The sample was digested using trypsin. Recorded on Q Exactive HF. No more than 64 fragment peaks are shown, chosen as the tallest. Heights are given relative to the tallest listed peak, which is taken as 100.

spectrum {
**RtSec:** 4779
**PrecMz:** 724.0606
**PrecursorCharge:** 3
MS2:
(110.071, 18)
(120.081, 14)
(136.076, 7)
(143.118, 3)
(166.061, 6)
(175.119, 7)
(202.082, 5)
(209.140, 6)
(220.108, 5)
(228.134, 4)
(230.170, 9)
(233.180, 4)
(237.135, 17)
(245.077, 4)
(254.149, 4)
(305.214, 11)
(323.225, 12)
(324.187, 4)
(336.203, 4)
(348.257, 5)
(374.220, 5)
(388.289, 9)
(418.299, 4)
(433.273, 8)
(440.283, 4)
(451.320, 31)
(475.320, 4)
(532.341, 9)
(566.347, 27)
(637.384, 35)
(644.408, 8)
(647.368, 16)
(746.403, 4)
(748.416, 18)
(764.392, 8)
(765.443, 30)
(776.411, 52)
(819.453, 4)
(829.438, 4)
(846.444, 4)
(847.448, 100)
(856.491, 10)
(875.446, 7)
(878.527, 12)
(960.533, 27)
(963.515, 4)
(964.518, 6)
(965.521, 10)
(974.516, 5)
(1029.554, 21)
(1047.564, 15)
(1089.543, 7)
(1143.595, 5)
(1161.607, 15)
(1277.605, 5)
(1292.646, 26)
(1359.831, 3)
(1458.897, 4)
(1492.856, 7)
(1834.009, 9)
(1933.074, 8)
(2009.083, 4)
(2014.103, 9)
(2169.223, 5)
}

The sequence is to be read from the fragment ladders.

The precursor at m/z 724.0606 with charge 3+ has a neutral mass of 2169.160 Da.

The y ions, taken from the C-terminus, build up from water plus a proton (19.018):
y1 451.320: +432.302 = K(+304.21)
y2 566.347: +115.027 = D
y3 637.384: +71.037 = A
y4 765.443: +128.059 = Q
y5 878.527: +113.084 = L/I
The whole peptide (MH+) lies 1291.64 above the last y ion, matching a stretch that the mass alone does not identify

Starting from a proton (1.007), the b series reads from the N-terminus:
b1 433.273: +432.266 = Q with the terminal +304.21
b2 532.341: +99.068 = V
b3 647.368: +115.027 = D
b4 776.411: +129.043 = E
b5 847.448: +71.037 = A
b6 960.533: +113.085 = L/I
b7 1047.564: +87.031 = S
b8 1161.607: +114.043 = N
b9 1292.646: +131.039 = M

This spectrum was matched to (tmtpro)-QVDEALSNMIQADK(tmtpro), which has a computed mass of 2169.160 Da. Note that the steps do not separate L from I.

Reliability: near certain
Explained peaks: {"b5": 847.448, "b4": 776.411, "y3": 637.384, "y1": 451.320, "y4": 765.443, "y2": 566.347, "b6": 960.533, "b9": 1292.646, "b7-H2O": 1029.554, "y4-NH3": 748.416, "b3": 647.368, "b7": 1047.564, "b8": 1161.607, "y5": 878.527, "cleaved tag": 305.214, "b2": 532.341, "b1": 433.273, "b8-H2O": 1143.595, "SN internal": 202.082, "y4-H2O++": 374.220, "DE internal": 245.077, "b5-H2O": 829.438, "a5": 819.453}